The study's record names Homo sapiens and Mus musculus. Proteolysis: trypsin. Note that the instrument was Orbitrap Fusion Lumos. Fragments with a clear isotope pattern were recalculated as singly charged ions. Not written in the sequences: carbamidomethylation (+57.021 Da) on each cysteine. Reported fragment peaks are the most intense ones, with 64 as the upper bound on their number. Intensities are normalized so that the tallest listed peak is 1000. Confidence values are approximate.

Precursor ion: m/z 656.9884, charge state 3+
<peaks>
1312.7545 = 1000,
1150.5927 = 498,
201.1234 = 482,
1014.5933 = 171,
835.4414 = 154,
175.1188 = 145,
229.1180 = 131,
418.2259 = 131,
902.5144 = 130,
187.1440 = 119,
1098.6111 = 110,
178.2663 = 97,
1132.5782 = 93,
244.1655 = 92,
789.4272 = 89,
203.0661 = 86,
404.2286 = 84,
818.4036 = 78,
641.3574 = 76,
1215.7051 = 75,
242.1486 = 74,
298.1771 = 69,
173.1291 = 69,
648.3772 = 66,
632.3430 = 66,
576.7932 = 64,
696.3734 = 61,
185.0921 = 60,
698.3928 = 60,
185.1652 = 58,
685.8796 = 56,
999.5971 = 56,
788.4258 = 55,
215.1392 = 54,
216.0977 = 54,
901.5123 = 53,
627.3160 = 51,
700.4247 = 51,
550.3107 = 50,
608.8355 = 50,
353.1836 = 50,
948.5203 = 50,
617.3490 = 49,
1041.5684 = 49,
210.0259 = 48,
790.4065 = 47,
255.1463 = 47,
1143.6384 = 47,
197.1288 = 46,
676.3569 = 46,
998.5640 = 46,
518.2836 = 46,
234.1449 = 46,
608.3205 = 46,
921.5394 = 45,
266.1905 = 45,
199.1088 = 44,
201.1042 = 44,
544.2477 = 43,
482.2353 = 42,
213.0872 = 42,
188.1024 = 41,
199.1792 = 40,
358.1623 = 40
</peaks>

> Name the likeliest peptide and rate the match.
IRELEGHISDLQEDLDS - confident

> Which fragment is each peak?
641.3574 b5, 698.3928 b6, 835.4414 b7, 418.2259 b7(2+), 948.5203 b8, 518.2836 b9(2+), 1150.5927 b10, 632.3430 b11(2+), 696.3734 b12(2+), 818.4036 b14(2+), 203.0661 y2-H2O, 1132.5782 b10-H2O, 358.1623 int(EDL)

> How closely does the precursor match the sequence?
Using the theoretical m/z of 656.9885, one obtains an error of -0.1 ppm.

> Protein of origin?
Myosin-11 (MYH11, P35749, Homo sapiens), residues 1113 to 1129; number of other genes with the same peptide: 1.